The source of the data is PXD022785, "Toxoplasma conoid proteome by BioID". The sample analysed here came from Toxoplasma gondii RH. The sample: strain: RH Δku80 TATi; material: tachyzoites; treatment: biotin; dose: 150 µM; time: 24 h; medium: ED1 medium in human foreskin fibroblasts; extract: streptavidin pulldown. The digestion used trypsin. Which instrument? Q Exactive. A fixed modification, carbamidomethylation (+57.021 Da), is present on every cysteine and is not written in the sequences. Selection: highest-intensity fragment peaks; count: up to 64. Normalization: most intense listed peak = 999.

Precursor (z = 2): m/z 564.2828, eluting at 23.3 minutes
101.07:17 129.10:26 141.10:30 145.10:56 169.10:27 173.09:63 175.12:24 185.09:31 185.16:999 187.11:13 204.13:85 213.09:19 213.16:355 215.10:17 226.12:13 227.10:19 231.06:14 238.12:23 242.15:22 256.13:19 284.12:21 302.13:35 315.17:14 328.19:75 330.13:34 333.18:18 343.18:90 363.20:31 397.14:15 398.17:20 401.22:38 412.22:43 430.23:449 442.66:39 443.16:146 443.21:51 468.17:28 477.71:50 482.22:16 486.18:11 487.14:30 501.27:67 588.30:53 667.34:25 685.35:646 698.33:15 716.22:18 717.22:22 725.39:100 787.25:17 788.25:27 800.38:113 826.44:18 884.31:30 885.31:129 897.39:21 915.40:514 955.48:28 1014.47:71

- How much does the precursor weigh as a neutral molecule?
  1126.551 Da, found by subtracting 1.00728 from the m/z and multiplying the difference by 2.

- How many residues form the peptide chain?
  11 amino acid residues.

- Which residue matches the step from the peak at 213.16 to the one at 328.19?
  The spacing of 115.03 matches aspartate (D), whose residue mass is 115.03.

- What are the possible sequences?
  LVDDPSAPEGK 99%

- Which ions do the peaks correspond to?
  {"y1-H2O": 129.10, "int AP-CO": 141.10, "int AP": 169.10, "int PS": 185.09, "a2": 185.16, "y2-NH3": 187.11, "y2": 204.13, "int DP": 213.09, "b2": 213.16, "int VD": 215.10, "int PE": 227.10, "int DD": 231.06, "int PSA-H2O": 238.12, "int PSA": 256.13, "int PEG": 284.12, "y3-H2O": 315.17, "b3": 328.19, "int VDD": 330.13, "y3": 333.18, "y7++": 343.18, "y4-H2O": 412.22, "y4": 430.23, "b4": 443.21, "int PSAPE": 482.22, "y5": 501.27, "y6": 588.30, "y7-H2O": 667.34, "y7": 685.35, "b7": 698.33, "y8": 800.38, "y9-H2O": 897.39, "y9": 915.40, "y10": 1014.47}

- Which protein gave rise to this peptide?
  D-3-phosphoglycerate dehydrogenase (BN1205_091750, B9PNE7), residues 549 to 559.

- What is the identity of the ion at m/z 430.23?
  The m/z 430.23 peak is y4, meaning the last 4 residues (PEGK), charge 1+.